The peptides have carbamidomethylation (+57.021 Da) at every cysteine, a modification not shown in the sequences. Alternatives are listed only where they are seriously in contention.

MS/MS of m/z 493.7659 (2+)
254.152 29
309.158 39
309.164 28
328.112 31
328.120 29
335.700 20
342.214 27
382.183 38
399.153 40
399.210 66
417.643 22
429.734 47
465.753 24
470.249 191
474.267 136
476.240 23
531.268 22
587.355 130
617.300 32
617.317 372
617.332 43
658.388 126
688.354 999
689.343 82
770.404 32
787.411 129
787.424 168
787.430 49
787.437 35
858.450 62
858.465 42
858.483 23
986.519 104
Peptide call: GAAVAFAHSR
Confidence: secure
Modifications: none; Molecular formula: C43H67N15O12; Monoisotopic mass: 985.5094 Da; Matched intensity: 64%; Precursor neutral mass: 985.517 Da; Residues the ladder does not order: G1-A2, H8-R10
Identified fragments: 309.164: y5 2+; 382.183: y3-NH3; 399.210: y3; 429.734: y8 2+; 470.249: y4; 617.317: y5; 688.354: y6; 770.404: y7-NH3; 787.424: y7; 858.465: y8; 986.519: precursor

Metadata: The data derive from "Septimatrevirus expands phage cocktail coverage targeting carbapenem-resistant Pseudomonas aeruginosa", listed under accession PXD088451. The peptides come from proteins digested with trypsin. The spectra were recorded on timsTOF HT.